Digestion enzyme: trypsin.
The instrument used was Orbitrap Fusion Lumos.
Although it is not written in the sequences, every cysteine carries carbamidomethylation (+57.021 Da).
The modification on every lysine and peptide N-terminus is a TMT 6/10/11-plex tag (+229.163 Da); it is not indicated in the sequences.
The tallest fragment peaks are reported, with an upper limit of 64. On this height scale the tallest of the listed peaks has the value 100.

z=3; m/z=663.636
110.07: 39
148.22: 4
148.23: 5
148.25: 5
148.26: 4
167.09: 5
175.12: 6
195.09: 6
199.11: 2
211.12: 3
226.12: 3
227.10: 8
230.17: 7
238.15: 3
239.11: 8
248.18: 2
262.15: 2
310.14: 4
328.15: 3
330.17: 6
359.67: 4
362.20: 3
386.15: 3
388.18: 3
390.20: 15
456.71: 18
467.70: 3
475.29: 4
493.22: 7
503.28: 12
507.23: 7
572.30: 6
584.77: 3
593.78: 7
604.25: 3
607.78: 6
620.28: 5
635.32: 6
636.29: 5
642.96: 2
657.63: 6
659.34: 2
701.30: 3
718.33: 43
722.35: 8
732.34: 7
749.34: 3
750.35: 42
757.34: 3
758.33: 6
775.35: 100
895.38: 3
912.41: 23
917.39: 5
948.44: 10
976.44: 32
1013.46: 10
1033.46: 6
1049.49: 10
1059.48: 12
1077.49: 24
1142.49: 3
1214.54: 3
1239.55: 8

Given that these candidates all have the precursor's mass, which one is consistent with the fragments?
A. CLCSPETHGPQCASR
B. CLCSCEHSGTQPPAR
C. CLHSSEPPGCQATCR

The answer is A. Ion matches (b and y): 22 for A, 6 for B and 4 for C.

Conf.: 0.99
Ions assigned: 175.12 = y1; 262.15 = y2; 493.22 = y4; 718.33 = y6; 359.67 = y6²⁺; 775.35 = y7; 388.18 = y7²⁺; 912.41 = y8; 456.71 = y8²⁺; 1013.46 = y9; 507.23 = y9²⁺; 1142.49 = y10; 1239.55 = y11; 620.28 = y11²⁺; 390.20 = b1; 503.28 = b2; 750.35 = b4; 976.44 = b6; 1077.49 = b7; 1214.54 = b8; 607.78 = b8²⁺; 636.29 = b9²⁺; 604.25 = y5-NH3; 701.30 = y6-NH3; 757.34 = y7-H2O; 758.33 = y7-NH3; 895.38 = y8-NH3; 732.34 = b4-H2O; 1059.48 = b7-H2O; 362.20 = a1; 475.29 = a2; 635.32 = a3; 722.35 = a4; 948.44 = a6; 1049.49 = a7; 657.63 = p-H2O³⁺; 167.09 = int(HG-CO); 195.09 = int(HG); 199.11 = int(PE-CO); 211.12 = int(TH-CO); 226.12 = int(PQ); 227.10 = int(PE); 239.11 = int(TH); 310.14 = int(PET-H2O); 328.15 = int(PET); 386.15 = int(PQC); 110.07 = immonium H; 230.17 = intact tag